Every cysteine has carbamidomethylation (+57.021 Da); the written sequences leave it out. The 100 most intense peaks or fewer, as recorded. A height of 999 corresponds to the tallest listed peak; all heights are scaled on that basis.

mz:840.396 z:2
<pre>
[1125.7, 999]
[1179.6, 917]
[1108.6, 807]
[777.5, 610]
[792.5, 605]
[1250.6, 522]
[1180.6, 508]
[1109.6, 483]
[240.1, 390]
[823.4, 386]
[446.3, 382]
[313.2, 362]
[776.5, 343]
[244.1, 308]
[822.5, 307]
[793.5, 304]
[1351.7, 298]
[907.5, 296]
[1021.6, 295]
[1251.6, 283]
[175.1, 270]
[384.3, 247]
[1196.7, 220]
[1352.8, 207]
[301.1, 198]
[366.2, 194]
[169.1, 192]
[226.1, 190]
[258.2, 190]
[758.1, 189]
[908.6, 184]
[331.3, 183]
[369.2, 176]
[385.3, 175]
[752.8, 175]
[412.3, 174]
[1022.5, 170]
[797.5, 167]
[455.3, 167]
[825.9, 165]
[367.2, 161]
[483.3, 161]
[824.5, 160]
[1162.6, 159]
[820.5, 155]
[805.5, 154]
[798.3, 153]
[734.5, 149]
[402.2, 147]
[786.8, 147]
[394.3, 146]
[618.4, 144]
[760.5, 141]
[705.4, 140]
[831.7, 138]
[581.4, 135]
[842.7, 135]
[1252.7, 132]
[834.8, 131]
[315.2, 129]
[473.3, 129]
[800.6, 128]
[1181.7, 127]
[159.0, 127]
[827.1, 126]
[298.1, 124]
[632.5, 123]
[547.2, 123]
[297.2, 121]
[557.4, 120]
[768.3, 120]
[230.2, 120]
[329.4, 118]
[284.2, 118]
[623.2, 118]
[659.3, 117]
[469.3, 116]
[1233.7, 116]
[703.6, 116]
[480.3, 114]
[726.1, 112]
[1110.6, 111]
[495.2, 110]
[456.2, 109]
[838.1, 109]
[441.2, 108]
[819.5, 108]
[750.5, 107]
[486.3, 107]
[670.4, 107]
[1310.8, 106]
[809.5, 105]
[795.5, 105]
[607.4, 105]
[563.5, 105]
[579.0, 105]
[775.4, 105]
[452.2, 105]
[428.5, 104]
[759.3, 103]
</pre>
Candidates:
* VSAATAASNDSSGDSLAR (0.99)
Mods: none
Explained intensity: 39%
Organism: Toxoplasma gondii
Neutral mass: 1678.777 Da
Fragment matches:
175.1  y1
446.3  y4
618.4  y6
705.4  y7
792.5  y8
907.5  y9
1021.6  y10
1108.6  y11
1179.6  y12
1250.6  y13
1351.7  y14
258.2  b3
329.4  b4
659.3  b8
169.1  b2-H2O
412.3  b5-H2O
483.3  b6-H2O
230.2  a3
831.7  precursor-H2O²⁺
793.5  y8 M+1
908.6  y9 M+1
1022.5  y10 M+1
1109.6  y11 M+1
1180.6  y12 M+1
1251.6  y13 M+1
1352.8  y14 M+1

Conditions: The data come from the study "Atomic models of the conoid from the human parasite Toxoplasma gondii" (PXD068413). The sample comes from Toxoplasma gondii. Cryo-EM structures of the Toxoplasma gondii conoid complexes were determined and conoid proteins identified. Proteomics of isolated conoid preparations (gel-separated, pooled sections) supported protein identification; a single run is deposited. Enzyme used for proteolysis: trypsin. The mass spectrometer was Orbitrap Eclipse. Fragment tolerance: 0.5 m/z.